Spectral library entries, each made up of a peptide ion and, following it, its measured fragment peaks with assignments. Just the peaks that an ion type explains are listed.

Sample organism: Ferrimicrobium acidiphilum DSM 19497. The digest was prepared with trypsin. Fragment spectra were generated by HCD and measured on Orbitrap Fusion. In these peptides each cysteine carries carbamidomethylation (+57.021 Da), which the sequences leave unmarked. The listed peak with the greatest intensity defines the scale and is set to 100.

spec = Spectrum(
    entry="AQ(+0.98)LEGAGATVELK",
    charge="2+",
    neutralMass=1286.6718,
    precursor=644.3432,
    mz=[129.066,173.092,201.087,215.140,243.134,300.155,314.172,389.240,443.218,535.299,544.306,589.357,717.417,788.459,845.476,956.511,974.518,1087.602],
    abundance=[3,11,35,12,18,6,19,8,5,8,10,10,39,15,100,11,52,26],
    label=["internal GA","a2","b2","internal Q(+0.98)L-CO","internal Q(+0.98)L","internal LEG","b3","y3","b4","y11-H2O++","y11++","y5","y7","y8","y9","y10-H2O","y10","y11"]
)
Match probability: 98%

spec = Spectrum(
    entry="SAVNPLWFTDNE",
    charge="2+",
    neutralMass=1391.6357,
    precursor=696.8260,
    mz=[131.081,148.059,159.075,159.091,183.148,211.143,214.118,217.081,230.076,245.076,249.122,258.144,262.103,306.159,325.187,331.124,334.153,344.192,346.140,360.103,364.150,372.187,377.130,397.223,435.202,452.215,460.172,461.153,469.239,478.181,511.267,544.292,550.230,554.330,564.313,565.299,582.325,607.236,608.221,625.247,645.340,740.406,750.394,751.380,760.368,768.404,793.318,794.301,811.328,887.478,898.450,915.471,1003.455,1004.440,1016.523,1021.463,1118.484,1131.547,1135.510],
    abundance=[14,25,37,11,7,12,40,11,20,27,15,44,59,9,21,13,13,8,8,30,8,44,31,32,8,21,10,40,22,60,23,19,12,14,14,42,67,19,62,100,7,22,17,43,26,91,12,30,49,7,12,36,12,35,12,62,13,10,10],
    label=["a2","y1","b2","imm(W)","internal PL-CO","internal PL","internal VN","internal TD","internal DN","y2-NH3","internal FT","b3","y2","internal WF-CO","internal NPL","internal TDN","internal WF","a4","internal FTD-H2O","y3-NH3","internal FTD","b4","y3","internal PLW","internal WFT","b5-NH3","y4-H2O","y4-NH3","b5","y4","internal NPLW","internal PLWF","internal WFTD","a6","b6-H2O","b6-NH3","b6","y5-H2O","y5-NH3","y5","internal PLWFT","a7","b7-H2O","b7-NH3","internal PLWFTD","b7","y6-H2O","y6-NH3","y6","a8","b8-NH3","b8","y8-H2O","y8-NH3","b9","y8","y9-NH3","b10","y9"]
)
Match probability: 99%

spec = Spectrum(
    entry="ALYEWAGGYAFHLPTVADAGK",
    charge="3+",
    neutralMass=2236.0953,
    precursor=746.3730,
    mz=[157.133,159.091,185.128,204.133,249.159,258.123,265.118,275.171,277.156,288.133,293.113,298.117,316.129,348.191,349.151,390.196,398.219,406.198,449.240,461.235,477.234,479.193,504.778,550.230,560.301,578.312,613.828,635.320,661.349,663.313,695.367,695.863,723.873,734.356,752.385,752.885,758.405,787.903,788.404,871.489,880.942,881.444,936.458,936.961,945.464,945.965,1008.548,1018.490,1026.995,1027.497,1155.616,1226.657,1372.686,1429.711,1503.760,1504.763,1574.798],
    abundance=[23,9,16,5,3,2,13,12,2,2,23,2,2,13,2,4,2,3,6,7,12,8,3,5,3,2,3,5,3,5,2,4,9,6,57,62,51,63,74,19,76,100,9,16,37,51,17,2,37,67,11,7,2,2,4,5,2],
    label=["a2","imm(W)","b2","y2","internal LY-CO","internal WA","internal YE-CO","y3","internal LY","internal EW-CO","internal YE","internal EW-H2O","internal EW","b3","internal AGGY","y4","internal FHL","internal LYE","a4","y5","b4","internal YEW","y10++","internal YEWA","y6","y11++","y12++","a5","y7","b5","y13++","y13++ 13C","y14++","b6","y15++","y15++ 13C","y8","y16++","y16++ 13C","y9","y17++","y17++ 13C","y18-H2O++","y18-H2O++ 13C","y18++","y18++ 13C","y10","y19-NH3++","y19++","y19++ 13C","y11","y12","y13-NH3","y14-NH3","y15","y15 13C","y16"]
)
Match probability: 99%

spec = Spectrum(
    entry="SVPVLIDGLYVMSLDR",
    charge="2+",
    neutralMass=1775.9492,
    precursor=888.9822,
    mz=[159.112,169.133,197.129,310.214,423.297,538.323,621.306,720.372,795.934,883.440,1053.542,1168.570,1281.654,1394.736,1493.809,1590.873],
    abundance=[8,29,45,41,12,19,12,12,34,44,61,100,83,64,11,21],
    label=["a2","internal VP-CO","internal VP","internal PVL","internal PVLI","internal PVLID","y5","y6","y14++","y7","y9","y10","y11","y12","y13","y14"]
)
Match probability: 99%

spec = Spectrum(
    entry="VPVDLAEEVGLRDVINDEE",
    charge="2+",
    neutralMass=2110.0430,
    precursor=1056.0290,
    mz=[169.134,197.128,312.157,411.225,425.243,524.311,853.441,917.982,1159.563,1258.635,1492.819,1516.714,1587.753,1605.895,1700.815,1815.875],
    abundance=[23,22,27,36,30,27,30,28,100,42,37,66,73,45,32,39],
    label=["a2","b2","internal PVD","b4","internal PVDL","b5","b8","b17++","y10","y11","b14","y13","y14","b15","y15","y16"]
)
Match probability: 99%